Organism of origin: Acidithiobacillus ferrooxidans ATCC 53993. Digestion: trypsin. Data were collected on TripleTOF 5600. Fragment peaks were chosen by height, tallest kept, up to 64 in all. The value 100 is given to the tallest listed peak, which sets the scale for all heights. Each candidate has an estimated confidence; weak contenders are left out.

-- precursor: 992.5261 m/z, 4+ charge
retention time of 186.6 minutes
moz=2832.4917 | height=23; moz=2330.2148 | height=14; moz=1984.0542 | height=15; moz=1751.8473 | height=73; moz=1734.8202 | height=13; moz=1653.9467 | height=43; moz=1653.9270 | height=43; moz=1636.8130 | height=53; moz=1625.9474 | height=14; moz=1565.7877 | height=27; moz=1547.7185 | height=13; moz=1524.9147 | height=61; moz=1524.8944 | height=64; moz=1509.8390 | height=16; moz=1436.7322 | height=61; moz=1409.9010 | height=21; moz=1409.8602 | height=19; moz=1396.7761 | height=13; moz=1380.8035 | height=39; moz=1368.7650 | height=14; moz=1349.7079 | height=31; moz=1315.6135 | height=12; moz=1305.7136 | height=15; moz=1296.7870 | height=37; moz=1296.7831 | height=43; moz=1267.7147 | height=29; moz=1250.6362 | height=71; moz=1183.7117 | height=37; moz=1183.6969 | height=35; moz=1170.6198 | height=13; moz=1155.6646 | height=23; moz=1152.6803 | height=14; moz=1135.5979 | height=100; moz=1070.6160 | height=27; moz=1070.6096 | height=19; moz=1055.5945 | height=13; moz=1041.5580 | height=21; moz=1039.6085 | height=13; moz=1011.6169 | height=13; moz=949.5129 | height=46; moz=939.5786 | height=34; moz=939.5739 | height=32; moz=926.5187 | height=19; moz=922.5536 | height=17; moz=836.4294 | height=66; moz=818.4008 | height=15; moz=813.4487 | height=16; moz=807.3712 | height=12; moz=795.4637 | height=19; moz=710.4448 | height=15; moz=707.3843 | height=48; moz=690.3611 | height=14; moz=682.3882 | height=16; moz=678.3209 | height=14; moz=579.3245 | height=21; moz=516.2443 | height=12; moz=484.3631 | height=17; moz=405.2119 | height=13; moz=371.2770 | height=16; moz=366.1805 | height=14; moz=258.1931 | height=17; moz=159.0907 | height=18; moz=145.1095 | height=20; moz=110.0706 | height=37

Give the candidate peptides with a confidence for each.
[iTRAQ4plex]-LLISRPDMLLLDEPTNHLDAESVDWLEQYLQR (0.99)

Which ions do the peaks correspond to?
110.0706 (imm. H) | 145.1095 (intact tag) | 159.0907 (imm. W) | 258.1931 (b1) | 366.1805 (HLD internal) | 371.2770 (b2) | 405.2119 (QYL internal) | 484.3631 (b3) | 579.3245 (y4) | 678.3209 (PTNHLD internal) | 690.3611 (y5-NH3) | 707.3843 (y5) | 836.4294 (y6) | 922.5536 (b7-NH3) | 926.5187 (b15 2+) | 939.5739 (b7) | 949.5129 (y7) | 1070.6160 (b8) | 1135.5979 (y8) | 1183.6969 (b9) | 1250.6362 (y9) | 1296.7831 (b10) | 1349.7079 (y10) | 1409.8602 (b11) | 1436.7322 (y11) | 1524.8944 (b12) | 1565.7877 (y12) | 1625.9474 (a13) | 1636.8130 (y13) | 1653.9270 (b13) | 1734.8202 (y14-NH3) | 1751.8473 (y14) | 2832.4917 (b24)

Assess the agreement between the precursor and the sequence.
Theoretical m/z 992.5152; mass error +10.9 ppm.

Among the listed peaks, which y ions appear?
y4, y5, y6, y7, y8, y9, y10, y11, y12, y13 and y14.

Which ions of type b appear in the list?
b1, b2, b3, b7, b8, b9, b10, b11, b12, b13, b15 and b24.